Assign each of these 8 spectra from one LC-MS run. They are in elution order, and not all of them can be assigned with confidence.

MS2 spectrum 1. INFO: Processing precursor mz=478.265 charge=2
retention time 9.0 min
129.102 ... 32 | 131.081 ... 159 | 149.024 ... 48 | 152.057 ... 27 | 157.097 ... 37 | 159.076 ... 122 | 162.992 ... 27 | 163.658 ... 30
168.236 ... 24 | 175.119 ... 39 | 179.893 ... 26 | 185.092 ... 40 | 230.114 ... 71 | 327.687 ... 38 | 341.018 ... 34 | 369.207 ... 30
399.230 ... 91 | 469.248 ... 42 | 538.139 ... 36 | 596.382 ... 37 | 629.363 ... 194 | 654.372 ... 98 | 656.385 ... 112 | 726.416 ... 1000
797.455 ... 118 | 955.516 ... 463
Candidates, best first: no reliable match

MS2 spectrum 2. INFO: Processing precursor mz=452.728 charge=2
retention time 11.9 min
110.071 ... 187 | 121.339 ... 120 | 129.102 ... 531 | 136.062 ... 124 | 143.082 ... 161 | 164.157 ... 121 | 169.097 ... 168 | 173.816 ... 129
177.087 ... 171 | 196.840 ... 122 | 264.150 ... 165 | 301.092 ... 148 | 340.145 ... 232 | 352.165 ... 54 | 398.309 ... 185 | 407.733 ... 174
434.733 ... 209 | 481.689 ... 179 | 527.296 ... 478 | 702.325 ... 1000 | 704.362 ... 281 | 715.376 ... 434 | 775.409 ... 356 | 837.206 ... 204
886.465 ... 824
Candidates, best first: no peptide assigned

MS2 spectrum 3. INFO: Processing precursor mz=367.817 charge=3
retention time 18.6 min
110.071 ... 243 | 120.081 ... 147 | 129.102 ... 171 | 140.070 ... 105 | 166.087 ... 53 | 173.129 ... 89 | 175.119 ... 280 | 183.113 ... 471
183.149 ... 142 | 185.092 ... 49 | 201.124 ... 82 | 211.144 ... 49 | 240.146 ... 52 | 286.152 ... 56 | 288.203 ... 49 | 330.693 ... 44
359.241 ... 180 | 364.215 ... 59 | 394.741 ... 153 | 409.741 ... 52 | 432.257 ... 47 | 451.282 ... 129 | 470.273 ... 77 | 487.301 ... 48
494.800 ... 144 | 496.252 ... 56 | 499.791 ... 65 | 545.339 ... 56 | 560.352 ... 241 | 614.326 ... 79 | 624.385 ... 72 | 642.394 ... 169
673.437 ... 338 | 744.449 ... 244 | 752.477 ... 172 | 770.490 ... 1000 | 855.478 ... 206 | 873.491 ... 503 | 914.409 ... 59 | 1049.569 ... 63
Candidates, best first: no confident match

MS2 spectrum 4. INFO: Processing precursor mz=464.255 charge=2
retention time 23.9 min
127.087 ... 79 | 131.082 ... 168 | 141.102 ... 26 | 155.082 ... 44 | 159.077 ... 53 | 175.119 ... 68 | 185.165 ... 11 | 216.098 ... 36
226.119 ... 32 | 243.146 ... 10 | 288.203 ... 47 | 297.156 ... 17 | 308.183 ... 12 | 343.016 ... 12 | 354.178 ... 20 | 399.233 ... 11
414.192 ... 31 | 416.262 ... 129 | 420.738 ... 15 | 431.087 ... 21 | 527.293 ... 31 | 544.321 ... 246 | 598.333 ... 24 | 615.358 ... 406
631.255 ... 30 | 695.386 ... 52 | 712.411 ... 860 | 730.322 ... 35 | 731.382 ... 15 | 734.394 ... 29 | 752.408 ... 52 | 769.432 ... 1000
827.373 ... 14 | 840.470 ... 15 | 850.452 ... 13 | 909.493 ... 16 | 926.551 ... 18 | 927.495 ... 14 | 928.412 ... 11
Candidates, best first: {"QSPAQLQR": "95%"}
Fragment assignments: y1 (175.119), b2 (216.098), int PAQ (297.156), y5^2 (308.183), y3-NH3 (399.233), y3 (416.262), y4-NH3 (527.293), y4 (544.321), y5-NH3 (598.333), y5 (615.358), y6-NH3 (695.386), y6 (712.411), precursor (927.495)

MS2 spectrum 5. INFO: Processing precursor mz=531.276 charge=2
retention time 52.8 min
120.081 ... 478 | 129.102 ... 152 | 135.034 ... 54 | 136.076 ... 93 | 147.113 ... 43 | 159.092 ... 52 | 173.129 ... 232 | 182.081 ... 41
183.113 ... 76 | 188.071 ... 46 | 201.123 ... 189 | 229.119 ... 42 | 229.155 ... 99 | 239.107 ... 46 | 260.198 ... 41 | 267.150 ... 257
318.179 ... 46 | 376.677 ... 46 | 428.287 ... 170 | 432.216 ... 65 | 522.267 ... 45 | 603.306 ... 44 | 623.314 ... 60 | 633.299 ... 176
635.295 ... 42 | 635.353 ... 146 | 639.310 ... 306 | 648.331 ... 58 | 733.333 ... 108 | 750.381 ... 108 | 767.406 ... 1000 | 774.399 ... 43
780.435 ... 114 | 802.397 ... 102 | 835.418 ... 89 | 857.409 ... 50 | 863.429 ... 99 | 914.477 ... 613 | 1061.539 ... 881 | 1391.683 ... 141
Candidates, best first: not identified

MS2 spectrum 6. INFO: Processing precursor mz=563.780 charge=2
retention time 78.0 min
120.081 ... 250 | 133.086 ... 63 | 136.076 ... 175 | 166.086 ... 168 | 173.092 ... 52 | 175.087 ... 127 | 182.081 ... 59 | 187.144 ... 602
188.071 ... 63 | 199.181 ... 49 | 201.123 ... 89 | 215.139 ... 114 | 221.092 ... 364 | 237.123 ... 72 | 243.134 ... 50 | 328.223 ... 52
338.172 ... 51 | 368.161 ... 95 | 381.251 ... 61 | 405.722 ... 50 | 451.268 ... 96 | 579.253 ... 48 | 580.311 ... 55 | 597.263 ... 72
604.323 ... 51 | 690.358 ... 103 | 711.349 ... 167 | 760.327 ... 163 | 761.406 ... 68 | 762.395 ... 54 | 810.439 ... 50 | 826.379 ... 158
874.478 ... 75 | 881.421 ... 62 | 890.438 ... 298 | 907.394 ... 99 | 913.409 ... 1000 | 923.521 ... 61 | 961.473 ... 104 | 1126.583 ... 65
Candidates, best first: {"QRYELAEAF": "75%"}
Fragment assignments: Imm-F (120.081), Imm-Y (136.076), y1 (166.086), y2 (237.123), b5 (690.358), b7 (890.438), b8 (961.473)

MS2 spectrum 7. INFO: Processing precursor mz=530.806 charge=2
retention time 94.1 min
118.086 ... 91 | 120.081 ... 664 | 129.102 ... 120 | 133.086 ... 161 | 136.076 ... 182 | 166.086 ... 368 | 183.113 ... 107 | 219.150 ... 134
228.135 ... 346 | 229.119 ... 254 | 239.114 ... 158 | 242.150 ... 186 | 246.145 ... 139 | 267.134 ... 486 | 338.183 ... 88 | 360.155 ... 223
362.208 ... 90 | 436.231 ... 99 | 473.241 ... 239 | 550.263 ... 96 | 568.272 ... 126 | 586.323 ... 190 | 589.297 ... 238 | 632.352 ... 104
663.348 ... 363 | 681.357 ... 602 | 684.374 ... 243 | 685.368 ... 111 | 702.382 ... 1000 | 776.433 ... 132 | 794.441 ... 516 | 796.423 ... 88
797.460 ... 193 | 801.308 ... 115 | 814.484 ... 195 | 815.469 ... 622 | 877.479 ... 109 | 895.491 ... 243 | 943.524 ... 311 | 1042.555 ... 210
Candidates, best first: {"KTPDFILQV": "90%"}
Fragment assignments: y1 (118.086), Imm-F (120.081), y2-H2O (228.135), y2-NH3 (229.119), y2 (246.145), int PDF (360.155), int PDFI (473.241), int PDFIL (586.323), b5 (589.297), b6-H2O (684.374), b6 (702.382), b7-H2O (797.460), b7 (815.469), b8 (943.524)
Probable second peptide in the scan: THVETLLTF [z=2] - y1 (166.086), b2 (239.114), y2 (267.134), b3 (338.183), b5 (568.272), b6 (681.357), b7 (794.441), b8 (895.491)

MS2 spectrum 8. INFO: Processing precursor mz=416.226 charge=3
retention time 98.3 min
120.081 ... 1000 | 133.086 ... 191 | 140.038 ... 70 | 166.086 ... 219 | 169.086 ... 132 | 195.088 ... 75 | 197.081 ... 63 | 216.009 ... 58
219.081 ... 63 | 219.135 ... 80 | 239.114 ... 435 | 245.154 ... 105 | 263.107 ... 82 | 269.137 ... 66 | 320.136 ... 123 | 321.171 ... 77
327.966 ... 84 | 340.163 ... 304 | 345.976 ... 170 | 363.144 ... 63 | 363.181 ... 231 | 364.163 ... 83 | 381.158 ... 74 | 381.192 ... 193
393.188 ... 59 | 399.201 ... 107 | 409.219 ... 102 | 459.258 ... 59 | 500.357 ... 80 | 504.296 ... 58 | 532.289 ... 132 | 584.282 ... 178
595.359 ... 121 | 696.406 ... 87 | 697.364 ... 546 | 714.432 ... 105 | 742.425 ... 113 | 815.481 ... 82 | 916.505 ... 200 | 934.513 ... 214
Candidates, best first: {"THTPILRDFF": "50%", "THTPLLRDFF": "45%"}
Fragment assignments under the best match: Imm-F (120.081), y1 (166.086), b2 (239.114), b3 (340.163), b5-H2O (532.289), y4 (584.282), int PILRD (595.359), y5 (697.364), int PILRDF (742.425), b8-H2O (916.505), b8 (934.513)

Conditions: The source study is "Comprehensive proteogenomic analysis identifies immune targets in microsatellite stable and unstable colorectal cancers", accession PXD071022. The origin of the sample is Homo sapiens. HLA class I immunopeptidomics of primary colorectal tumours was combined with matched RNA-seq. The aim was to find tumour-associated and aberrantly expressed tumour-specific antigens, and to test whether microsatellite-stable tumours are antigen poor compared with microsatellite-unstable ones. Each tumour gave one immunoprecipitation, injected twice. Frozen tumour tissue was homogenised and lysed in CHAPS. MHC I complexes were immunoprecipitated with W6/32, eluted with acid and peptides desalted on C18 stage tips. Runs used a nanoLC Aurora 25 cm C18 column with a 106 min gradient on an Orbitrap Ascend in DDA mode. A protease was not used on the sample before the peptides were measured. Spectra were acquired on Orbitrap Ascend.